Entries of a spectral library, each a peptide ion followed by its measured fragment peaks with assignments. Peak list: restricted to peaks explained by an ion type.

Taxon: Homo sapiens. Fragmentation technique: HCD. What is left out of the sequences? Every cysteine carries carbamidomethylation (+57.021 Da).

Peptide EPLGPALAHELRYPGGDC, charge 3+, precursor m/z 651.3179
> pk 110.071 9 Imm-H
> pk 133.043 14 Imm-C(cam)
> pk 136.076 27 Imm-Y
> pk 169.097 12 internal PA
> pk 171.113 8 internal LG
> pk 179.049 47 y1
> pk 199.108 9 a2
> pk 209.092 49 b2-H2O
> pk 226.118 9 internal GPA
> pk 282.181 12 internal PAL
> pk 294.075 12 y2
> pk 322.178 4 b3-H2O
> pk 327.129 9 internal PGGD
> pk 339.203 5 internal LGPA
> pk 379.198 17 b4-H2O
> pk 505.169 22 y5
> pk 547.294 15 b6-H2O
> pk 602.261 18 y10^2
> pk 619.317 4 internal PALAHE
> pk 637.777 10 y11^2
> pk 668.228 10 y6
> pk 694.322 16 y12^2
> pk 729.848 13 y13^2
> pk 778.370 63 y14^2
> pk 798.379 8 y15-NH3^2
> pk 806.881 100 y15^2
> pk 824.332 9 y7
> pk 863.426 28 y16^2
> pk 863.926 44 y16^2 iso1
> pk 878.440 9 b17-H2O^2
> pk 878.950 16 b17-NH3^2
> pk 937.418 17 y8
> pk 1066.470 18 y9
> pk 1203.517 20 y10
> pk 1274.562 16 y11
Est. probability: 99%

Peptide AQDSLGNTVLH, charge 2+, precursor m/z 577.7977
> pk 110.073 10 Imm-H
> pk 156.078 47 y1
> pk 172.110 4 a2
> pk 183.078 62 b2-NH3
> pk 200.104 86 b2
> pk 203.068 3 internal DS
> pk 244.096 10 internal QD
> pk 269.163 41 y2
> pk 298.106 14 b3-NH3
> pk 315.132 34 b3
> pk 368.234 15 y3
> pk 372.190 5 internal SLGN
> pk 384.156 6 b4-H2O
> pk 402.165 11 b4
> pk 469.284 5 y4
> pk 497.239 3 b5-H2O
> pk 533.277 10 y10-H2O^2
> pk 583.325 10 y5
> pk 622.336 4 y6-H2O
> pk 640.346 71 y6
> pk 753.432 14 y7
> pk 840.465 39 y8
> pk 937.486 14 y9-H2O
> pk 955.490 100 y9
Est. probability: 99%

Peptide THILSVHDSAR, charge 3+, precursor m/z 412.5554
> pk 110.072 82 Imm-H
> pk 158.093 4 y1-NH3
> pk 175.119 17 y1
> pk 199.181 30 internal IL-CO
> pk 201.124 5 internal LS
> pk 211.119 11 a2
> pk 221.104 10 b2-H2O
> pk 223.156 13 internal HI-CO
> pk 227.176 15 internal IL
> pk 239.114 91 b2
> pk 246.157 4 y2
> pk 251.151 12 internal HI
> pk 253.093 7 internal HD
> pk 284.136 3 y5-H2O^2
> pk 293.141 80 y5^2
> pk 296.197 8 internal ILS-H2O
> pk 314.208 8 internal ILS
> pk 333.189 50 y3
> pk 342.676 11 y6^2
> pk 352.199 30 b3
> pk 377.187 3 y7-H2O^2
> pk 378.873 61 y10^3
> pk 386.191 37 y7^2
> pk 406.552 6 parent-H2O^3
> pk 430.206 4 y4-H2O
> pk 431.190 4 y4-NH3
> pk 433.728 6 y8-H2O^2
> pk 442.734 50 y8^2
> pk 448.216 100 y4
> pk 451.268 4 internal HILS
> pk 465.284 7 b4
> pk 490.271 5 y9-H2O^2
> pk 499.276 37 y9^2
> pk 534.305 13 b5-H2O
> pk 585.275 63 y5
> pk 633.373 11 b6-H2O
> pk 651.385 4 b6
> pk 684.344 15 y6
> pk 771.375 66 y7
> pk 884.460 13 y8
Est. probability: 99%

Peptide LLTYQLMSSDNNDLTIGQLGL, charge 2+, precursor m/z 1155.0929
> pk 171.113 29 y2-H2O
> pk 189.124 28 y2
> pk 199.181 12 a2
> pk 227.176 20 b2
> pk 299.172 100 internal IGQ
> pk 302.208 83 y3
> pk 310.214 21 b3-H2O
> pk 328.225 25 b3
> pk 356.195 23 internal GQLG
> pk 393.178 18 internal TYQ
> pk 400.221 18 internal TIGQ
> pk 405.214 12 internal YQL
> pk 412.256 24 y4-H2O
> pk 430.267 9 y4
> pk 470.265 14 y5-NH3
> pk 473.277 18 b4-H2O
> pk 487.288 33 y5
> pk 506.261 23 internal LTYQ
> pk 600.375 25 y6
> pk 601.333 19 b5-H2O
> pk 701.418 19 y7
> pk 714.418 25 b6-H2O
> pk 732.438 30 b6
> pk 845.466 18 b7-H2O
> pk 863.471 32 b7
> pk 932.487 9 b8-H2O
> pk 950.501 10 b8
> pk 1495.676 10 b13
> pk 1691.799 12 b15-H2O
Est. probability: 99%